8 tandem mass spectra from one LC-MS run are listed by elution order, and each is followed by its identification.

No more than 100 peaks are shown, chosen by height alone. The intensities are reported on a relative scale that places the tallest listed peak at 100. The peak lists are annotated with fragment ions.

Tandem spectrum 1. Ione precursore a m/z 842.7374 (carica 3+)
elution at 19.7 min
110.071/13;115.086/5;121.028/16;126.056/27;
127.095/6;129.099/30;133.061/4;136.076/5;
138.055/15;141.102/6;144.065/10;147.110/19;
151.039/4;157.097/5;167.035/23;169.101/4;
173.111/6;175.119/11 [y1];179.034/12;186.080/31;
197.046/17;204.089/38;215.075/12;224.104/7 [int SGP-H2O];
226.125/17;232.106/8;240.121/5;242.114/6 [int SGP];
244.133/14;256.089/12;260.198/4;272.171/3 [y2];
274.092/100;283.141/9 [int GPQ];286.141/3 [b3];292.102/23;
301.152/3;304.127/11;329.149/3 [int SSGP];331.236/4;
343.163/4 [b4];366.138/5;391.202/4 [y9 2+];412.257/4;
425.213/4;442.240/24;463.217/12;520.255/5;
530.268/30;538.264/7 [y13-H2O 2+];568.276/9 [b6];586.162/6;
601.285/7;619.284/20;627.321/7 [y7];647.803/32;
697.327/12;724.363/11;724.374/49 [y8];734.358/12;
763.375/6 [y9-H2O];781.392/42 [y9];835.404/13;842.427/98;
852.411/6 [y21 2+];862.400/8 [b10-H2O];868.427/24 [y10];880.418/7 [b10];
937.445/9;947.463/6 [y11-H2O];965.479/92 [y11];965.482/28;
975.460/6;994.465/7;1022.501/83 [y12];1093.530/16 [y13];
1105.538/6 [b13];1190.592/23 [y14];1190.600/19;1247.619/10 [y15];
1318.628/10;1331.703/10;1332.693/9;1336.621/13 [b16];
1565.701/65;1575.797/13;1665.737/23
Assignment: GDIGPQGPTGPAGSSGPAGPSGPGGSPGPR
Match confidence: 0.99
Could also be: none close

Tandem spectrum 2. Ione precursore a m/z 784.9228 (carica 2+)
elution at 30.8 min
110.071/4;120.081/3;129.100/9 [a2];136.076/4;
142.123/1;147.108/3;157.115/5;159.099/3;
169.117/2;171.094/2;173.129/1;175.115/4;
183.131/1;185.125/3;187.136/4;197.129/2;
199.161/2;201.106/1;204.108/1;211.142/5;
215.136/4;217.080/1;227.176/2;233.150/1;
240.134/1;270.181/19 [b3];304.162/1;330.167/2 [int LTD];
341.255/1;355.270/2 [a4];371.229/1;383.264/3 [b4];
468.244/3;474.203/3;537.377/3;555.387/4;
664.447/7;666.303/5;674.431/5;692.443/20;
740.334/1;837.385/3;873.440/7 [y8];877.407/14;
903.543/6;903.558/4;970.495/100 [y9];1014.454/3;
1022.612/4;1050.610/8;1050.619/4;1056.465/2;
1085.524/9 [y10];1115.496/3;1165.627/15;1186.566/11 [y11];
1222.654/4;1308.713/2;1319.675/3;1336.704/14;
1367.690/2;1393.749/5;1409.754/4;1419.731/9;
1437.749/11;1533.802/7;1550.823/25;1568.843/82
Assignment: GVLLTDPPTSPTTNR
Match confidence: 0.90
Could also be: none close

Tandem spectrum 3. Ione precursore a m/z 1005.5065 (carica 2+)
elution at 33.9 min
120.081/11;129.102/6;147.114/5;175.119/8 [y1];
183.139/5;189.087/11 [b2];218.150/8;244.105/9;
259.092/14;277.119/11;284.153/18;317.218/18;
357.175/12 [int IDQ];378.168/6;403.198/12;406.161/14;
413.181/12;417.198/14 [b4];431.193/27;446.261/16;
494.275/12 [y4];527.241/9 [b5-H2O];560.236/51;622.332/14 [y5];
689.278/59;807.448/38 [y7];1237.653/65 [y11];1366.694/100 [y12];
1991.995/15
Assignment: STIDQVESTELGKQYGVR
Match confidence: 0.90
Could also be: none close

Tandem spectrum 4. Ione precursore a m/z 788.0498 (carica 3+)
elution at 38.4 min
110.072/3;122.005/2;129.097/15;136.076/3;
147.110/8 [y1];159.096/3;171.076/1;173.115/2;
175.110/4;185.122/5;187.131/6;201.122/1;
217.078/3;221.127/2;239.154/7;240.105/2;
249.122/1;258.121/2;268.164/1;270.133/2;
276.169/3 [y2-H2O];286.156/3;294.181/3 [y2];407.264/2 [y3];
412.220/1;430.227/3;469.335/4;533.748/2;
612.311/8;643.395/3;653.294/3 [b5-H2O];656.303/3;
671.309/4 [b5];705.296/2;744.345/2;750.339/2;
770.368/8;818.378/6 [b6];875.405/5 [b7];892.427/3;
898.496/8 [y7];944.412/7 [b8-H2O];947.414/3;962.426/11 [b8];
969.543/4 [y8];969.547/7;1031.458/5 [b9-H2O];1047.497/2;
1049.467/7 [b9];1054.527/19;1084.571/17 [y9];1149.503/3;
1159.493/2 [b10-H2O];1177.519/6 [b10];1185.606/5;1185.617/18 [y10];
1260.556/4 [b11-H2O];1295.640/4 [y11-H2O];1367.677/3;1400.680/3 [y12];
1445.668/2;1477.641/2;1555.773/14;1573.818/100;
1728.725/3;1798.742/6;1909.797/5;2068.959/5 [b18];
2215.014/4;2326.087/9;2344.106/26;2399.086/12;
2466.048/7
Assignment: EQQREFGSSQTDADTFKLFK
Match confidence: 0.99
Could also be: none close

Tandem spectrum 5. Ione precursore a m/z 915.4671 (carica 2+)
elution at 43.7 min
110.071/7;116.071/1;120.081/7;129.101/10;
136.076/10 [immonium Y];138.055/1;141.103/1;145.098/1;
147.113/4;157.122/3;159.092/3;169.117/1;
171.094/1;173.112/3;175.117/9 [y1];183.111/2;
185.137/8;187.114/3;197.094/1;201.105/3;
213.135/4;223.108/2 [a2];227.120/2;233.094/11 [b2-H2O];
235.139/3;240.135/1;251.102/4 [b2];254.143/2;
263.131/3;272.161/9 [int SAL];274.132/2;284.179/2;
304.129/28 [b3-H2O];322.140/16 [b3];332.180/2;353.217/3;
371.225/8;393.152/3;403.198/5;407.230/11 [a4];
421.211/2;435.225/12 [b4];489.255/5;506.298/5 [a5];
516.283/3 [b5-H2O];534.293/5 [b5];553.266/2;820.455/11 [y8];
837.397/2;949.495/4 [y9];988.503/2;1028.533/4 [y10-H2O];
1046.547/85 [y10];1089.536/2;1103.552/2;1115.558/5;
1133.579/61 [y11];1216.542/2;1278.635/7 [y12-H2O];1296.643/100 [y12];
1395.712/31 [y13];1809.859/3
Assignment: YSALVYSPEGSSTLTVR
Match confidence: 0.99
Could also be: none close

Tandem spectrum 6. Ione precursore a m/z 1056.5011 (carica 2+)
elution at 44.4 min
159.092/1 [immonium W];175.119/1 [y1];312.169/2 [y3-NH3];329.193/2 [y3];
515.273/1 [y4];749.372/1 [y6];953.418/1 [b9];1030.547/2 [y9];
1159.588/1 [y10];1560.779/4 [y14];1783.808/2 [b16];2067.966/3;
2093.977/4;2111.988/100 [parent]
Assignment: GTTYEGGMREPAIAYWPGR
Match confidence: 0.90
Could also be: none close

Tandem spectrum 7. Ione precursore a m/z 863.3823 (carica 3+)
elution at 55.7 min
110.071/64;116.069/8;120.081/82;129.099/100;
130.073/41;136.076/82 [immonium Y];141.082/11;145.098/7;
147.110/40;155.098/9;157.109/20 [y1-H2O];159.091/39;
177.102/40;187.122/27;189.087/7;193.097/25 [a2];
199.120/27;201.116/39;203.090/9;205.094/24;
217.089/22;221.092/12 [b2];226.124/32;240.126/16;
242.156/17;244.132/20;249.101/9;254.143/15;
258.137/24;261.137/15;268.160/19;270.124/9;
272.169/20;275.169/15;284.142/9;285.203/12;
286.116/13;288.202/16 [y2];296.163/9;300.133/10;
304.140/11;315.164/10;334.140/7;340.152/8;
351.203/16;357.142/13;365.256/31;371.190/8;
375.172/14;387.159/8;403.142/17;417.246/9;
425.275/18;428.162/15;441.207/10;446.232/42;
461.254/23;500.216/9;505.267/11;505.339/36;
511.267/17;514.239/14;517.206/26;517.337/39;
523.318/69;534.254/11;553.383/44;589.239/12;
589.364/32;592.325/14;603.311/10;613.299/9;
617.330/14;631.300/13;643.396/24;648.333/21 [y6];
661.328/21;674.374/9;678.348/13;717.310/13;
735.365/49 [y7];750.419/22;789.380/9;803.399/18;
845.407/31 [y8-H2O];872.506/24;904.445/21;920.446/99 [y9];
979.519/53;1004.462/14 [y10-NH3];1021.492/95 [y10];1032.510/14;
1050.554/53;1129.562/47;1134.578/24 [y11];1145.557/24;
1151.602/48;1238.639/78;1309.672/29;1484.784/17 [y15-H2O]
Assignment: GYSC(mmts)EYSSYPVATLTGQSSDASIR
Match confidence: 0.90
Could also be: none close

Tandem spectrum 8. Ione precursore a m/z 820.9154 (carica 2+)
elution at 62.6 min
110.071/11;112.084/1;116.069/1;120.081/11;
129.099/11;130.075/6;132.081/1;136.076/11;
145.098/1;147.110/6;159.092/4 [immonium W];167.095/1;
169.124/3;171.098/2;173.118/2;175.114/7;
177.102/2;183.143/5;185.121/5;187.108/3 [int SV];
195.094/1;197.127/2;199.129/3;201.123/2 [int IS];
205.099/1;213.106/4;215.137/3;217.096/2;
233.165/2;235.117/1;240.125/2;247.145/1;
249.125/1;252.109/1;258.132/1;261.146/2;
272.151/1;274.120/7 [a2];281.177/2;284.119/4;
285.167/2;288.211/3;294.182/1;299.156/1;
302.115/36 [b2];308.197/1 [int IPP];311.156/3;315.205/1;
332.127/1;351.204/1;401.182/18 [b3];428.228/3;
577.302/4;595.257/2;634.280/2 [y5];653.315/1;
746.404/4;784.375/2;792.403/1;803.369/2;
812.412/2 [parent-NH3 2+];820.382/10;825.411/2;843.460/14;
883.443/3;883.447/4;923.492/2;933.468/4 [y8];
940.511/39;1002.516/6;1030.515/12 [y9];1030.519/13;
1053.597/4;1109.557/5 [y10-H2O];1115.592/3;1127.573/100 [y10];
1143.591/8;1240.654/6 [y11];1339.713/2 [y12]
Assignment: DWVIPPISVSENER
Match confidence: 0.90
Could also be: none close

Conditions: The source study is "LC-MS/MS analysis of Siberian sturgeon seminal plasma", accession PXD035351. Biological source: Acipenser baerii. Recorded for this sample: material: seminal plasma; treatment: LH-RH injection. The protease used was trypsin. The spectra were recorded on Orbitrap Exploris 480.